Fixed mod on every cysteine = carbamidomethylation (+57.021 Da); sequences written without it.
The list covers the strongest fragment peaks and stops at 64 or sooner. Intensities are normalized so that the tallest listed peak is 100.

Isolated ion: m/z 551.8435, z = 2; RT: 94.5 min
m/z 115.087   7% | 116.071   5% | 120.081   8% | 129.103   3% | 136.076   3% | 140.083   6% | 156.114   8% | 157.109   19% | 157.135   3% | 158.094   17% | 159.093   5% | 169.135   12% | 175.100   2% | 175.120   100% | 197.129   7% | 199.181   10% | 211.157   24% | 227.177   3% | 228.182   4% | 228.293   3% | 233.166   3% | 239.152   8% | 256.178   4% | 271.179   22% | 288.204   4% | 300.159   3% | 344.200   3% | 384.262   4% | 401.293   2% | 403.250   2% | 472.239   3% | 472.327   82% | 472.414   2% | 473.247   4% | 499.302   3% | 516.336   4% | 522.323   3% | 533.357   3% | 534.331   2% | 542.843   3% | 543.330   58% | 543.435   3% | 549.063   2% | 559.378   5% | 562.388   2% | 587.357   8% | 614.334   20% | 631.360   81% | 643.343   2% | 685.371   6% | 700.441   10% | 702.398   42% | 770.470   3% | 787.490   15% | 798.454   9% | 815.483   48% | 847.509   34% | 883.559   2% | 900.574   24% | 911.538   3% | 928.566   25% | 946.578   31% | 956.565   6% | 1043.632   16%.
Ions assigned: F immonium at 120.081, y1-H2O at 157.109, y1-NH3 at 158.094, y1 at 175.120, int LL-CO at 199.181, int LL at 227.177, a2 at 228.182, b2-NH3 at 239.152, b2 at 256.178, y2-NH3 at 271.179, y2 at 288.204, int LDA at 300.159, y3-NH3 at 384.262, y3 at 401.293, b3 at 403.250, y4 at 472.327, b4-NH3 at 499.302, b4 at 516.336, prec-H2O^2 at 542.843, prec-NH3^2 at 543.330, y5 at 587.357, b5-NH3 at 614.334, b5 at 631.360, b6-NH3 at 685.371, y6 at 700.441, b6 at 702.398, a7 at 787.490, b7-NH3 at 798.454, b7 at 815.483, y7 at 847.509, a8 at 900.574, b8-NH3 at 911.538, b8 at 928.566, y8 at 946.578
Best candidate: RVFLDALLR
Confidence: high, 99%
Modifications: none | Error: +6.0 ppm | Order taken from the database: none

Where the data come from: In terms of species, the sample is from Bombyx mori. Conditions of this sample: material: whole animal; time: egg, freshly laid (white); stage: egg. Cleaved with trypsin. Setup: Orbitrap Exploris 480, HCD.